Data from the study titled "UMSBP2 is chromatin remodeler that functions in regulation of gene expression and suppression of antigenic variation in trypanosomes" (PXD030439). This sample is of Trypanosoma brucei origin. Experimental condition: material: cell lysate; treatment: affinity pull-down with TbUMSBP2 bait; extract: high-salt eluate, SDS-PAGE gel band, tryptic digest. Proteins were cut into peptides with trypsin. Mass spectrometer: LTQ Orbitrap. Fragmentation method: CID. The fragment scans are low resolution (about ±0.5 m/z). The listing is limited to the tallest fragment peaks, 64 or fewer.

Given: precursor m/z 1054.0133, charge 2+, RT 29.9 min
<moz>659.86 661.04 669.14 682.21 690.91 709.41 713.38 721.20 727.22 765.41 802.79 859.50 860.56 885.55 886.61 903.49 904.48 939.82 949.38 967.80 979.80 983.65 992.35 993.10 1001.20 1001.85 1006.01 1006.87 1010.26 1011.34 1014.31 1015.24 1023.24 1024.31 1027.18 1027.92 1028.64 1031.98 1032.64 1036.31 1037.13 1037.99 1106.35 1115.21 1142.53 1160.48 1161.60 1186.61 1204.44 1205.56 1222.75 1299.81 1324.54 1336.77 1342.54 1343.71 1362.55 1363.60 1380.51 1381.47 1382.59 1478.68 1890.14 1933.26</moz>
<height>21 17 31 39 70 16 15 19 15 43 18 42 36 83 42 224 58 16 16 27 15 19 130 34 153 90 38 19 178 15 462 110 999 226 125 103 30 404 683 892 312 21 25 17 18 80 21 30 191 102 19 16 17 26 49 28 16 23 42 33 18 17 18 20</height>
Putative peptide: unidentified